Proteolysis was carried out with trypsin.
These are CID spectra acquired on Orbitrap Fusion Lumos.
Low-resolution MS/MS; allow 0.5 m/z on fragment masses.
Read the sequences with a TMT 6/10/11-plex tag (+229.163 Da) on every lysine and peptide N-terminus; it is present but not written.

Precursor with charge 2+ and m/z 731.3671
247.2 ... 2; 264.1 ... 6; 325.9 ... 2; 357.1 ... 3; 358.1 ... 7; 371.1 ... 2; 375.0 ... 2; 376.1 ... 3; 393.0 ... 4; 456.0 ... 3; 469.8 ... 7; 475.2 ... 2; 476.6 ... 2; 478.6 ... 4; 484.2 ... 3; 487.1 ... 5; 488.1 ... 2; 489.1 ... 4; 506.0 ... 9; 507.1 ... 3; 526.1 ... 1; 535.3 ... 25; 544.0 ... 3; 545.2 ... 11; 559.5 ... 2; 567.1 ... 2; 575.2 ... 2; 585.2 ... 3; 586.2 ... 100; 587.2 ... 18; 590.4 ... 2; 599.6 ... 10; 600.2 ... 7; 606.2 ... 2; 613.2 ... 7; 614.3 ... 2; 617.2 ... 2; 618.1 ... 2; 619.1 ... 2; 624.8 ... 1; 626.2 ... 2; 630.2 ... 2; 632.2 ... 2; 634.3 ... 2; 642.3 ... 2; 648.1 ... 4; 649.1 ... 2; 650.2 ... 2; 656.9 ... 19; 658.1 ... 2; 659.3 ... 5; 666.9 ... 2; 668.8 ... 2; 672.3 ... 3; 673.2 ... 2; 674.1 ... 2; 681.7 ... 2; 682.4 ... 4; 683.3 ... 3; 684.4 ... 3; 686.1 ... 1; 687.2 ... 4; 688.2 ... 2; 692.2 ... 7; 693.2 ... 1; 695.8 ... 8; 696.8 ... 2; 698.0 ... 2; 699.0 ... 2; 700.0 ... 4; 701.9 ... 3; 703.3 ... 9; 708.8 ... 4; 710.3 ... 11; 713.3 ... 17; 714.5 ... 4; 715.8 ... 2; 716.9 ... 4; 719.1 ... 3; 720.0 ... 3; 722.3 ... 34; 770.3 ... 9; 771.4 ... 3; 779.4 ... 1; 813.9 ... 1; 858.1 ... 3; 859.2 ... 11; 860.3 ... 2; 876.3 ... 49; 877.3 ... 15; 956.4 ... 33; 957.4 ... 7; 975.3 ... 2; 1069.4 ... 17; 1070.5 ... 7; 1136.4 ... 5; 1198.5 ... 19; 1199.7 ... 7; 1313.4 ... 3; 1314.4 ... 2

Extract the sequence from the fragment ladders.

The 2+ precursor ion, m/z 731.3671, has neutral mass 1460.720 Da.

y series (read from the C-terminus; start 19.018, water plus a proton):
y2 264.1: +245.1 = a gap that may be M + N (this step gives no order)
y3 393.0: +128.9 = E
y4 506.0: +113.0 = L/I
y5 692.2: +186.2 = W
y7 876.3: +184.1 = a gap that may be A + L/I, or P + S (this step gives no order)
y8 975.3: +99.0 = V
Gap between the last y ion and the whole peptide (MH+): 486.4 = a gap that may be A + W, or E + Q, or R + T, after taking off the terminal +229.16 (this step gives no order)

Series: b; read from: N-terminus; start: a proton (1.007):
b1 358.1: +357.1 = Q with the terminal +229.16
b2 487.1: +129.0 = E
b3 586.2: +99.1 = V
b5 770.3: +184.1 = a gap that may be A + L/I, or P + S (this step gives no order)
b6 956.4: +186.1 = W
b7 1069.4: +113.0 = L/I
b8 1198.5: +129.1 = E
Between the last b ion and the whole peptide (MH+ - H2O): 245.2 = a gap that may be M + N (this step gives no order)

Sequence with mass gaps: QEV(184.1 Da)WLE(245.1 Da). Mass does not tell L from I, so L stands for either.

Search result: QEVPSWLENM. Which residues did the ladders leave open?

The gap of 184.1 is PS, calculated 184.085.
The gap of 245.1 is NM, calculated 245.083.
Total: 1460.717 Da calculated, 1460.720 Da from the precursor.

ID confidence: 99%
Fragment matches:
y(2)	264.1
b(1)	358.1
y(3)	393.0
b(2)	487.1
y(4)-NH3	489.1
y(4)	506.0
y(4) isotope	507.1
b(3)	586.2
b(3) isotope	587.2
y(5)-H2O	674.1
y(5)	692.2
y(5) isotope	693.2
p-H2O++	722.3
b(5)	770.3
b(5) isotope	771.4
y(7)-NH3	859.2
y(7)-NH3 isotope	860.3
y(7)	876.3
y(7) isotope	877.3
b(6)	956.4
y(8)	975.3
b(7)	1069.4
b(7) isotope	1070.5
b(8)	1198.5
b(8) isotope	1199.7